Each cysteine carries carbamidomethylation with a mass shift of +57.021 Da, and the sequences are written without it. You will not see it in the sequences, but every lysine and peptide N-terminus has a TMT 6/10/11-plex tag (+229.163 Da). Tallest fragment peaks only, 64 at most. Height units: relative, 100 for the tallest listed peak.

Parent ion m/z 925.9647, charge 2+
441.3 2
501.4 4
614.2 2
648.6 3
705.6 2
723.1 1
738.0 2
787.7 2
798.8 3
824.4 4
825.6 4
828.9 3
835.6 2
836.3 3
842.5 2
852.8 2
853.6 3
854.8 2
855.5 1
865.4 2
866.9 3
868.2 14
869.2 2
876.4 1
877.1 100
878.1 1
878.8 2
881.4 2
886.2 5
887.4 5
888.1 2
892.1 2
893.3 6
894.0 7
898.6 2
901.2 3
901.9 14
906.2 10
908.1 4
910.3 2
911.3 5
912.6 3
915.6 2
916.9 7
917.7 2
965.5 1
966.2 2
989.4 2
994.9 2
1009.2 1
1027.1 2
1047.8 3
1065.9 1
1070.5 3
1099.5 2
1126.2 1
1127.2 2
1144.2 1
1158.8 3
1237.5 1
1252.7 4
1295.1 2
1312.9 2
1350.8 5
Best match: AAS[Phospho]QGSESPLLPTQR [0.75]; alternatively AASQGS[Phospho]ESPLLPTQR [0.10]; alternatively none of these [0.15]
The doubt is over which residue is modified.
Neutral mass: 1849.915 Da
Ions assigned (first sequence):
* 441.3 = b(3)-H3PO4+
* 501.4 = y(4)+
* 614.2 = y(5)+
* 824.4 = y(7)+
* 842.5 = b(7)-H3PO4+
* 877.1 = prec-H3PO4++
* 1252.7 = b(11)-H3PO4+
* 1350.8 = b(11)+

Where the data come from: Origin (species): Mus musculus. The sample: material: striatum; treatment: L-DOPA; extract: phosphopeptide enrichment (Fe-NTA). Digestion protease: trypsin. Setup: Orbitrap Fusion, CID. Fragment m/z values are accurate only to about 0.5.